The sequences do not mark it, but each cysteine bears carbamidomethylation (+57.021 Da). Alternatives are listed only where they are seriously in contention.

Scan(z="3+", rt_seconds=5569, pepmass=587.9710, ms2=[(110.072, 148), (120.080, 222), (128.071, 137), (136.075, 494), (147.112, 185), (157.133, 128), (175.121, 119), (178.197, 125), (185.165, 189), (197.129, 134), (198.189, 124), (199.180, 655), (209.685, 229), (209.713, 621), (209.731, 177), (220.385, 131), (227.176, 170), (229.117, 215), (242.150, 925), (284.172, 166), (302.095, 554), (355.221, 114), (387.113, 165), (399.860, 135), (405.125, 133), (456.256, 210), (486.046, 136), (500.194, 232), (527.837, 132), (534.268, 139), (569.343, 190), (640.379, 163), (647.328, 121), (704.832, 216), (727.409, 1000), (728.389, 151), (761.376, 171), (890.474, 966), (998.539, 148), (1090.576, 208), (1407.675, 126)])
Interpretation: GALIDSDSLYSALTAHK - 99%
Elemental formula: C77H124N20O27
Mass error: -1.9 ppm
Bond coverage: 9 of 16
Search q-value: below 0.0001
Species: Liquorilactobacillus hordei
Annotation:
| m/z | ion |
|---|---|
| 110.07 | imm. H |
| 136.08 | imm. Y |
| 147.11 | y1 |
| 199.18 | LI-28 internal |
| 227.18 | LI internal |
| 229.12 | ID internal |
| 242.15 | b3 |
| 284.17 | y2 |
| 405.13 | DSDS internal |
| 456.26 | y4 |
| 569.34 | y5 |
| 640.38 | y6 |
| 727.41 | y7 |
| 890.47 | y8 |
| 1090.58 | y10 |

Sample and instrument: Experimental condition: organism: Liquorilactobacillus hordei; strain: TMW 1.1822; material: whole culture cells; treatment: none (single culture); time: 10 hour; medium: water kefir medium. Cleavage enzyme: trypsin. The instrument was Q Exactive HF, and the fragmentation method was HCD.